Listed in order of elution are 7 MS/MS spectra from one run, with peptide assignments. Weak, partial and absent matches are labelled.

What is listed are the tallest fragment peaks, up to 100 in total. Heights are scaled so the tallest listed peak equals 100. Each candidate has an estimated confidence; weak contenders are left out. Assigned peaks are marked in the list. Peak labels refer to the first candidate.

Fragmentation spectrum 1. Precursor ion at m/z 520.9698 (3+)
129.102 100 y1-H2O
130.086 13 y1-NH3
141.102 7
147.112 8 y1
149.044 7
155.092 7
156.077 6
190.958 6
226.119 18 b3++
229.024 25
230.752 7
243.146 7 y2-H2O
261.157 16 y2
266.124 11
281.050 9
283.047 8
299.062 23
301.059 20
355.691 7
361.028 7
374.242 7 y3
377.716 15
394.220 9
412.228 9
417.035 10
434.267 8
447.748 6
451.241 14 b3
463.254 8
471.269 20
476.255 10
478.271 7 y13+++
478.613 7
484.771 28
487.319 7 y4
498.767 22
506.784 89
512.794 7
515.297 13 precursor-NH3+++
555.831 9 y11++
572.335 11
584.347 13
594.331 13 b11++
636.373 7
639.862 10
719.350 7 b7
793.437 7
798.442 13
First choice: KH(+57.02)QPGGGKVQIINK - less likely, 25%; or (+57.02)-KHQPGGGKVQIINK - less likely, 5%; or something unlisted - more likely than not, 70%
Precursor neutral mass: 1559.888 Da

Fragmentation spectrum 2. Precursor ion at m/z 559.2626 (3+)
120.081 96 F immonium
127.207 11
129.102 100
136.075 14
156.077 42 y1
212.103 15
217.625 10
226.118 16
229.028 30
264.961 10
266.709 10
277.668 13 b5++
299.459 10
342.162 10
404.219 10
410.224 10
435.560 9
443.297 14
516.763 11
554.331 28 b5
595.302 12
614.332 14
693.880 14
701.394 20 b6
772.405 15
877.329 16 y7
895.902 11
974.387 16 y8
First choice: KLSPQFPNEEDSFH with an M+1 precursor - highly likely, 90%
Theoretical neutral mass: 1673.7686 Da; Backbone bonds with an ion: 4 of 13; Precursor neutral mass: 1674.766 Da (M+1 peak)

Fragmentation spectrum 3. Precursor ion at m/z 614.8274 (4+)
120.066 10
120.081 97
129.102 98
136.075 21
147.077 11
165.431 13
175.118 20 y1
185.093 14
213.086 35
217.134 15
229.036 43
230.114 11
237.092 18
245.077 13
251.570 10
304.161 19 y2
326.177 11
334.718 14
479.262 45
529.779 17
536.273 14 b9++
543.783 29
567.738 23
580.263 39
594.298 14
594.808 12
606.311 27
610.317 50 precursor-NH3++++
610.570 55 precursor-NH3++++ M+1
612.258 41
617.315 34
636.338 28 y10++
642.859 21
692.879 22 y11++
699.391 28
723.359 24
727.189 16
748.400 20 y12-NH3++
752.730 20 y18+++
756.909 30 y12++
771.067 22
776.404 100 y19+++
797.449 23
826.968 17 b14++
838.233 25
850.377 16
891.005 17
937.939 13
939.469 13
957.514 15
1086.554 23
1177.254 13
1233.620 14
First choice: KAERELSEQIQRALQLEEER with an M+1 precursor - highly likely, 90%
Theoretical neutral mass: 2454.2827 Da; Backbone bonds with an ion: 8 of 19; Precursor neutral mass: 2455.280 Da (M+1 peak)

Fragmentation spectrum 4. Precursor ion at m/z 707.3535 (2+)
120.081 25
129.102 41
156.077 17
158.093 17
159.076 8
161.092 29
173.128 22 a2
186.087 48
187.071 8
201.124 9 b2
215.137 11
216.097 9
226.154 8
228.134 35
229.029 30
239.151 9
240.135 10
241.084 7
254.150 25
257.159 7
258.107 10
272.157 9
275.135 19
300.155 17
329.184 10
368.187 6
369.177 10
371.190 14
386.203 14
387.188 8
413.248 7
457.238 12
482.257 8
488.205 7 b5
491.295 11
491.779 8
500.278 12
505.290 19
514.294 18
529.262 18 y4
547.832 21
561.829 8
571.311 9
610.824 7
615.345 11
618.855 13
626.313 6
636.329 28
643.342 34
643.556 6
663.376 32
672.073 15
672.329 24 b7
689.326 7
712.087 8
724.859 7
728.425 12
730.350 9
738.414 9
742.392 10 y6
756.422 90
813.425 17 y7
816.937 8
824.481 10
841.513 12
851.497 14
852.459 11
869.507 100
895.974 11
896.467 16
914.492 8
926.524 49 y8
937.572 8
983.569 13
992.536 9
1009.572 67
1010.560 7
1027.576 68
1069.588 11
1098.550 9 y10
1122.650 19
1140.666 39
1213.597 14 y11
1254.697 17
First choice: SLDGDLAGRYYAL - more likely than not, 70%; or something unlisted - less likely, 30%
Precursor neutral mass: 1412.692 Da

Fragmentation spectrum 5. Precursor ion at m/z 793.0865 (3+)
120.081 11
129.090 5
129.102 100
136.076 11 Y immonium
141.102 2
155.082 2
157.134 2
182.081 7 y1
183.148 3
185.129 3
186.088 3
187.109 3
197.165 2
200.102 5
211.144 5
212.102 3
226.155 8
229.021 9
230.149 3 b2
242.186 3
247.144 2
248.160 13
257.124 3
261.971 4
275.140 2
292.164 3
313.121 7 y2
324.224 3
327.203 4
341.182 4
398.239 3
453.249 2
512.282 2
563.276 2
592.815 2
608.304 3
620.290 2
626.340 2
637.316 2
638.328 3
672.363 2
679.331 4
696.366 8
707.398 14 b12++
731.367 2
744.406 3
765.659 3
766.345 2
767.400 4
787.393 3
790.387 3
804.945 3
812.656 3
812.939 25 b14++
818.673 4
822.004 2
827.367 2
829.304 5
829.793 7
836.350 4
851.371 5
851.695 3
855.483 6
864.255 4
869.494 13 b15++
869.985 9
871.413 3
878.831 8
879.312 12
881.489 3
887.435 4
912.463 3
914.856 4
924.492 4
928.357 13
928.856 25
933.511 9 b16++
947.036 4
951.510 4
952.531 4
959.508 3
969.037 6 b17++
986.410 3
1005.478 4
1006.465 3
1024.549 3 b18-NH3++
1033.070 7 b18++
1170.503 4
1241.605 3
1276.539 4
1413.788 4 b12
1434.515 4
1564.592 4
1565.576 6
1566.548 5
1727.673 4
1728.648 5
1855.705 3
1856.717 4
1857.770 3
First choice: KTTQIGC(+57.02)LLRLEPNLQAQMY - highly likely, 90%
Theoretical neutral mass: 2376.2294 Da; Precursor mass error: +3.5 ppm; Backbone bonds with an ion: 8 of 19; Precursor neutral mass: 2376.238 Da

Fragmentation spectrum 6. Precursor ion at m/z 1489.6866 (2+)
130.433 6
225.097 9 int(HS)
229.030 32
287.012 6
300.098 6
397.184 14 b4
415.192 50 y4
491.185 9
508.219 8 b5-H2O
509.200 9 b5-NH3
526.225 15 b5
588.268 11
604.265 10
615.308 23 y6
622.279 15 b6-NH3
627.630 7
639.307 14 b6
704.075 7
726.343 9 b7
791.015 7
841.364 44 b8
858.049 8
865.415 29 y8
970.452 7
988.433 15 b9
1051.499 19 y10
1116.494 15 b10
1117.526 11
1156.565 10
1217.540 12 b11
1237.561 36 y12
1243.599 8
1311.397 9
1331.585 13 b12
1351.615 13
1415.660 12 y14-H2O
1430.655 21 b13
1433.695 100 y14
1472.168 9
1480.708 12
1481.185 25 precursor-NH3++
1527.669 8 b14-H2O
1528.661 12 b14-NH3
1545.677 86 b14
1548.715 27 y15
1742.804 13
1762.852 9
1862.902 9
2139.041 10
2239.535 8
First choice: KN(-17.03)GNELSDFQTNVDPVGESVSYSIHSTA - less likely, 35%; or KNGN(-17.03)ELSDFQTNVDPVGESVSYSIHSTA - less likely, 35%; or something unlisted - less likely, 30%
Precursor neutral mass: 2977.359 Da

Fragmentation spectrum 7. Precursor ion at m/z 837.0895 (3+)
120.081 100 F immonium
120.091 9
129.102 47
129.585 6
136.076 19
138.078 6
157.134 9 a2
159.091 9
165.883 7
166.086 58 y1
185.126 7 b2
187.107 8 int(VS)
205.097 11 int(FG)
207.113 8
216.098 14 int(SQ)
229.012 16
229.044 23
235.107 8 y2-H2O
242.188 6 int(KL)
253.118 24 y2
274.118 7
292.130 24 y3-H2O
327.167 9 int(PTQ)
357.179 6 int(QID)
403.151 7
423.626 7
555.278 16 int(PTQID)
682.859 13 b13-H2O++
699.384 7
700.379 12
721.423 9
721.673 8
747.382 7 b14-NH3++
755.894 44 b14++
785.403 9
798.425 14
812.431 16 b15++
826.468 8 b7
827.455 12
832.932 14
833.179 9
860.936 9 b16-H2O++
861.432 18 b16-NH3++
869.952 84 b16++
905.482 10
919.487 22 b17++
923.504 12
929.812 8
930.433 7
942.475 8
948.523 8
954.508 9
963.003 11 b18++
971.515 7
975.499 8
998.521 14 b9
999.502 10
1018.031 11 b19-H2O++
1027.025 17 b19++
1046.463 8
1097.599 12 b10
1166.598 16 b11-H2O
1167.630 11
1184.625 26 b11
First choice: ALDERKLGDVSPTQIDVSQFGSF - almost certain, 99%
Theoretical neutral mass: 2508.2496 Da; Precursor mass error: -1.2 ppm; Backbone bonds with an ion: 13 of 22; Precursor neutral mass: 2508.247 Da

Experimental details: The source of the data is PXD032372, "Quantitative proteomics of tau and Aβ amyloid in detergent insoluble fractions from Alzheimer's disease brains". Derived from Homo sapiens. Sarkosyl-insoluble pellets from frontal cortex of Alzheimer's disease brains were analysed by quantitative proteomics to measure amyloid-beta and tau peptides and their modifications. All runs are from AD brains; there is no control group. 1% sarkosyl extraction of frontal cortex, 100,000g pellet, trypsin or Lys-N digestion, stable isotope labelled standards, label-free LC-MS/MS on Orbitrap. The sample: material: frontal cortex; clinical group: Alzheimer's disease. Proteins were proteolysed with Lys-N. Instrument used: Orbitrap Eclipse. Fragmentation used: HCD.